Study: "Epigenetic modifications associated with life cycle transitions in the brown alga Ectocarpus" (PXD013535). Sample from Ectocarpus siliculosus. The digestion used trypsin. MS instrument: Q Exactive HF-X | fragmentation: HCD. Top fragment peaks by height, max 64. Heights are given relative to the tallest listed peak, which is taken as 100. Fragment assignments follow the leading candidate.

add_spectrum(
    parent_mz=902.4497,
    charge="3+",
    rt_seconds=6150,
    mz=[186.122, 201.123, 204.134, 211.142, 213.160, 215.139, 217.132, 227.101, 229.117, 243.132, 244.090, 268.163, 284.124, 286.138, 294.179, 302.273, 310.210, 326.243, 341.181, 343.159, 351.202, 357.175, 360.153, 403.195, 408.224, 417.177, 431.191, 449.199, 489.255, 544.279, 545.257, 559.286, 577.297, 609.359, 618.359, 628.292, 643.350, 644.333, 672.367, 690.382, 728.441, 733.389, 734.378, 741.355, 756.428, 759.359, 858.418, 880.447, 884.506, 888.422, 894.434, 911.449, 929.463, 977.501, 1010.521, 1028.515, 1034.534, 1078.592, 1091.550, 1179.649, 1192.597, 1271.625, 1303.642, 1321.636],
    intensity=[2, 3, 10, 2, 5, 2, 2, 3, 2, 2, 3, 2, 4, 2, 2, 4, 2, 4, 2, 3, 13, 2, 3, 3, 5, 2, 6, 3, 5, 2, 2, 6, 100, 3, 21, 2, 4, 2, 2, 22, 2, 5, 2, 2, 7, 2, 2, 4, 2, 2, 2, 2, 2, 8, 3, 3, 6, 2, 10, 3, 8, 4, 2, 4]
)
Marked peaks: 204.134 = y2 | 351.202 = y3 | 408.224 = y4 | 618.359 = y6 | 733.389 = y7 | 880.447 = y8 | 977.501 = y9 | 489.255 = y9++ | 1034.534 = y10 | 1091.550 = y11 | 1192.597 = y12 | 1321.636 = y13 | 545.257 = b6 | 644.333 = b7 | 759.359 = b8 | 929.463 = b10 | 1028.515 = b11 | 1271.625 = b14 | 186.122 = y2-H2O | 1303.642 = y13-H2O | 341.181 = b4-H2O | 741.355 = b8-H2O | 911.449 = b10-H2O | 1010.521 = b11-H2O | 244.090 = int GAD | 268.163 = int PLG | 286.138 = int N(deam)AV | 343.159 = int AVDG | 357.175 = int GADI | 360.153 = int PFD | 417.177 = int GPFD
Peptide call: AVSTN(deam)AVDGLVGADIETGGPFDPLGFGK
Estimated confidence: 95%
Alternative assignments: none
Formula: C120H185N29O42
Intensity explained: 40%
Protein: Light harvesting complex protein (LHCP5, D8LDI3)
Species: Ectocarpus siliculosus
Observed mass: 2704.327 Da
Residues the ladder does not order: A1-A6, G9-L10, G12-D14, P23-L24, G27-K28